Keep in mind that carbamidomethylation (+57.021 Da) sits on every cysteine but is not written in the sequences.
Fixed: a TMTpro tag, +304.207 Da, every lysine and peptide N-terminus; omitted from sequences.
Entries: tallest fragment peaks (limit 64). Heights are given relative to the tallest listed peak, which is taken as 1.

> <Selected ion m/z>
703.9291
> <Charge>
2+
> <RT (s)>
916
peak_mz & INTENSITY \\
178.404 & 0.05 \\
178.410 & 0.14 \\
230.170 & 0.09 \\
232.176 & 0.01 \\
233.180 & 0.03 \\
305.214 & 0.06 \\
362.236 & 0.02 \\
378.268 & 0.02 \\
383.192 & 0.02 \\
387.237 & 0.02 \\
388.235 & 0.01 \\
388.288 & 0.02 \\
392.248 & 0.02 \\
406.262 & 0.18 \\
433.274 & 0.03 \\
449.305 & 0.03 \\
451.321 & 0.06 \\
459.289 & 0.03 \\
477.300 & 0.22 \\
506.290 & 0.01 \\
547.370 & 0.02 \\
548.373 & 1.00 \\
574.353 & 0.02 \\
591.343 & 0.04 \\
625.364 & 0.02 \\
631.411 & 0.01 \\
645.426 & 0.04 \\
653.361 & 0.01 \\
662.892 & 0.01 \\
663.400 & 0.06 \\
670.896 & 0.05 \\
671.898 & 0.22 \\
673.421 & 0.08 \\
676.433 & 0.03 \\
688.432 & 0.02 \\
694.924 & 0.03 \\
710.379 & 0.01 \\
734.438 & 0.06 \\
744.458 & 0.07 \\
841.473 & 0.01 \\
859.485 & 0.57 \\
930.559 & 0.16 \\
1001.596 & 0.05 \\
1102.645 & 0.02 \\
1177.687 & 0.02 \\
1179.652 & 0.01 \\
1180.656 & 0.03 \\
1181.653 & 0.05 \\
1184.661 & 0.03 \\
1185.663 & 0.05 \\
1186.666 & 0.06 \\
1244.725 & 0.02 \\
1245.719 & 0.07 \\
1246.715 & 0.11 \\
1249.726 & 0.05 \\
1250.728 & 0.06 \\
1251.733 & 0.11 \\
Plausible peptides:
* TAPVADPK [0.99]
Chemical formula: C51[13C]14H109N11[15N]4O18; Mass error: +0.7 ppm; Intensity explained: 64%; From protein: Thyroid receptor-interacting protein 11 (TRIP11, Q15643); Taxon: Homo sapiens; Neutral mass: 1405.844 Da
Assigned peaks: 305.214 [tag ion], 378.268 [a1], 383.192 [internal PVAD], 406.262 [b1], 449.305 [a2], 451.321 [y1], 459.289 [b2-H2O], 477.300 [b2], 548.373 [y2], 574.353 [b3], 645.426 [a4], 663.400 [y3], 673.421 [b4], 694.924 [prec-H2O^2+], 734.438 [y4], 744.458 [b5], 841.473 [b6-H2O], 859.485 [b6], 930.559 [y6], 1001.596 [y7]

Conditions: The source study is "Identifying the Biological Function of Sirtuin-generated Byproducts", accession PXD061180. Species: Homo sapiens. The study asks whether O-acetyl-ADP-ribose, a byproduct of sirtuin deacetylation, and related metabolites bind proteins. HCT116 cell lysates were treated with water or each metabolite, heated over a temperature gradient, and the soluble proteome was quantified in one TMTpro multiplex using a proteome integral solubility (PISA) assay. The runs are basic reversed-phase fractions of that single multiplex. Sample conditions: strain: HCT116; material: cell lysate; extract: soluble fraction after 48-58 °C heat gradient; multiplexed treatments: water control, O-acetyl-ADP-ribose, ADP-ribose, nicotinamide, NAD, AMP (1 mM each). The proteins were cleaved with trypsin. Fragmentation was carried out by HCD, with Orbitrap Fusion Lumos as the instrument.